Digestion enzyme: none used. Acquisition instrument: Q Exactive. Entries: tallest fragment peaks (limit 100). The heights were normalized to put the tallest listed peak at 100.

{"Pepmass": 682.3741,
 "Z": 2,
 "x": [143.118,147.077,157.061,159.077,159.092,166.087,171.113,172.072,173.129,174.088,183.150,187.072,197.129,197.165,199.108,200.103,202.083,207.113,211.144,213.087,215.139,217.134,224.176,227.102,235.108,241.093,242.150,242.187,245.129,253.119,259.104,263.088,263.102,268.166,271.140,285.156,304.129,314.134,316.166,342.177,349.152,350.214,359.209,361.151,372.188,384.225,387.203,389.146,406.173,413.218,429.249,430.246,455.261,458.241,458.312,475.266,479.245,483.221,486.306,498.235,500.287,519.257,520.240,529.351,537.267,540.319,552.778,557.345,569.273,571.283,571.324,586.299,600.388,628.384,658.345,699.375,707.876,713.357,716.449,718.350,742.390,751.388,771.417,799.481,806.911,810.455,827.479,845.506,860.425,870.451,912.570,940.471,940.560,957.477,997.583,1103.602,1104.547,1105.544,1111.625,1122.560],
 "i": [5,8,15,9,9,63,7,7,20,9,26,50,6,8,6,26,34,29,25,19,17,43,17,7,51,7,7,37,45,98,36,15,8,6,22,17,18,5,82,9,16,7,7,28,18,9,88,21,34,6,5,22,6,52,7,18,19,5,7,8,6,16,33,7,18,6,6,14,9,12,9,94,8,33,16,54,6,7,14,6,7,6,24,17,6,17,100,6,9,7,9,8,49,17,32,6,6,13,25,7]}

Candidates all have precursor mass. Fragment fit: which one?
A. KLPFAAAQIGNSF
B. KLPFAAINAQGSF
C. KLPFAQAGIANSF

Which one? A, KLPFAAAQIGNSF. Matching the b and y ions to the spectrum gives 13 for A, 8 for B and 8 for C.

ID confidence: 99%
Interpreted peaks:
y1 166.087
b2-H2O 224.176
y2-H2O 235.108
int. GNS-H2O 241.093
b2 242.187
y2 253.119
int. GNS 259.104
int. AAQ 271.140
int. IGN 285.156
int. PFA 316.166
int. AAAQ 342.177
y3-H2O 349.152
b7²⁺ 350.214
int. IGNS 372.188
int. AAQI 384.225
int. PFAA 387.203
y4-H2O 406.173
int. QIGN 413.218
int. LPFA 429.249
int. PFAAA 458.241
a4 458.312
b4 486.306
y5-H2O 519.257
y5-NH3 520.240
a5 529.351
y5 537.267
b5-NH3 540.319
b5 557.345
int. PFAAAQ 586.299
a6 600.388
b6 628.384
y7-H2O 718.350
a8 799.481
b8-NH3 810.455
b8 827.479
y9-H2O 860.425
a9 912.570
b9 940.560
b10 997.583
y11-H2O 1104.547
b11 1111.625
y11 1122.560